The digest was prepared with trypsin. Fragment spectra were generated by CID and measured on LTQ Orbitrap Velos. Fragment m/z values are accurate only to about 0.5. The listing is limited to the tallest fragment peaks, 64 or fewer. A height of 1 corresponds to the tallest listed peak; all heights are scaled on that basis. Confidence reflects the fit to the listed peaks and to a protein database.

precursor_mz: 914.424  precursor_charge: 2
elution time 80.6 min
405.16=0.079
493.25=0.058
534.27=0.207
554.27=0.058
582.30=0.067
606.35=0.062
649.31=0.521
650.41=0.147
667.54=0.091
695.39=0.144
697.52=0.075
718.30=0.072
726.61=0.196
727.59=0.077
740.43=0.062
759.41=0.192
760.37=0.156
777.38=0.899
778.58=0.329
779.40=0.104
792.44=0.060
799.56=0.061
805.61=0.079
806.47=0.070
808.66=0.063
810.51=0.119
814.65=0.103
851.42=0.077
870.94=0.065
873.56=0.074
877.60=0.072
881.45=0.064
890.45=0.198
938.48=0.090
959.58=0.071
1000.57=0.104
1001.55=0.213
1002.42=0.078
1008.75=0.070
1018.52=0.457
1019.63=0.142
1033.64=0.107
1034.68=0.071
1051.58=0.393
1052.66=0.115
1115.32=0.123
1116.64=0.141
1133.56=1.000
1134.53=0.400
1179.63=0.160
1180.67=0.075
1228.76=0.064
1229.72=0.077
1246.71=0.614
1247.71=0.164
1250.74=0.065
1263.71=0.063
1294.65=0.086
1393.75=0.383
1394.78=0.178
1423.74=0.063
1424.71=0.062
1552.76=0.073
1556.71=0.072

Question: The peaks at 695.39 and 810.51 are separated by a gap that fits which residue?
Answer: A residue mass of 115.03, that of aspartate (D), matches the observed gap of 115.12.

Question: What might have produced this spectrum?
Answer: AEAYFLDQIQDEETR
Confidence in the match: very strong, 99%

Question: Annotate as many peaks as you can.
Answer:
ion	m/z
y3	405.16
y4	534.27
a5	554.27
b5	582.30
y5	649.31
y5 isotope	650.41
a6	667.54
b6	695.39
y11++	697.52
y6-H2O	759.41
y6	777.38
b7-H2O	792.44
b7	810.51
y13++	814.65
y7-NH3	873.56
y7	890.45
b8	938.48
y8-H2O	1000.57
y8-NH3	1001.55
y8-NH3 isotope	1002.42
y8	1018.52
y8 isotope	1019.63
b9-H2O	1033.64
b9	1051.58
b9 isotope	1052.66
y9	1133.56
y9 isotope	1134.53
b10	1179.63
b10 isotope	1180.67
y10-H2O	1228.76
y10-NH3	1229.72
y10	1246.71
y10 isotope	1247.71
b11	1294.65
y11	1393.75
y11 isotope	1394.78
b12	1423.74
b12 isotope	1424.71
b13	1552.76
y12	1556.71

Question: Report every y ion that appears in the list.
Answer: y3, y4, y5, y6, y7, y8, y9, y10, y11, y12 and y13.

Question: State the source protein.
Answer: Uncharacterized protein (mhp263, Q601D9, Mesomycoplasma hyopneumoniae), residues 35 to 49.

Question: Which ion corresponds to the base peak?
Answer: m/z 1133.56 is y9: the last 9 residues (DQIQDEETR), charge 1+.